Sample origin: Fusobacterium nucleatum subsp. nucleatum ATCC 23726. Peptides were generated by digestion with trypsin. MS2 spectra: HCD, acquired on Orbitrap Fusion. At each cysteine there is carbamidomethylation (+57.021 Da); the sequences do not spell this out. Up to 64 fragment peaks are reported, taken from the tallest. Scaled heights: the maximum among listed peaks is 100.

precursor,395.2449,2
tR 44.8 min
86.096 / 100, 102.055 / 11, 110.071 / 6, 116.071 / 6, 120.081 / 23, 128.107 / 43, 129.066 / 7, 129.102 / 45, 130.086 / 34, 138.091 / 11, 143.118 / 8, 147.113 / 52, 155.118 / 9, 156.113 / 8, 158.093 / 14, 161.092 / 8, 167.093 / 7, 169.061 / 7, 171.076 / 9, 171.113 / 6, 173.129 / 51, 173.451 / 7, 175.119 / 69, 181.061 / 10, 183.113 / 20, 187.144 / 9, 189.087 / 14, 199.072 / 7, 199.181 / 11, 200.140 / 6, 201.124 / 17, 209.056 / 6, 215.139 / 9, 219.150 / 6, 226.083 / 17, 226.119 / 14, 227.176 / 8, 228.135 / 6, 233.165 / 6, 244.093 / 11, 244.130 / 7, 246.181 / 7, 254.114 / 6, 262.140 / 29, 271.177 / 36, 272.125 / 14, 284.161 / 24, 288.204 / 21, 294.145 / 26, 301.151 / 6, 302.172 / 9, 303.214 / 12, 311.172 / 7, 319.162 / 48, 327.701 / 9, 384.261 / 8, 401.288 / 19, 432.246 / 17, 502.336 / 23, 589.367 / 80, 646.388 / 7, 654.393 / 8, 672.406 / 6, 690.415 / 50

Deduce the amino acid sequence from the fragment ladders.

At charge 2+, a precursor m/z of 395.2449 gives a neutral mass of 788.475 Da.

y-ion ladder, read starting at the C-terminus, from H2O plus a proton (19.018):
y1 175.119: +156.101 = R
y2 288.204: +113.085 = L/I
y3 401.288: +113.084 = L/I
y4 502.336: +101.048 = T
y5 589.367: +87.031 = S
y6 690.415: +101.048 = T
From the final y ion to the whole peptide (MH+): 99.07 = V

The matched peptide is VTSTILR, calculated mass 788.476 Da. Telling L from I takes more than these masses.

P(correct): 0.99
Fragment ions:
86.096,Imm-L/I
158.093,y1-NH3
161.092,int TS-CO
171.076,int TS-H2O
173.129,a2
175.119,y1
183.113,b2-H2O
187.144,int TI-CO
189.087,int TS
199.181,int IL-CO
201.124,b2
215.139,int TI
227.176,int IL
271.177,y2-NH3
284.161,int STI-H2O
288.204,y2
302.172,int STI
384.261,y3-NH3
401.288,y3
502.336,y4
589.367,y5
672.406,y6-H2O
690.415,y6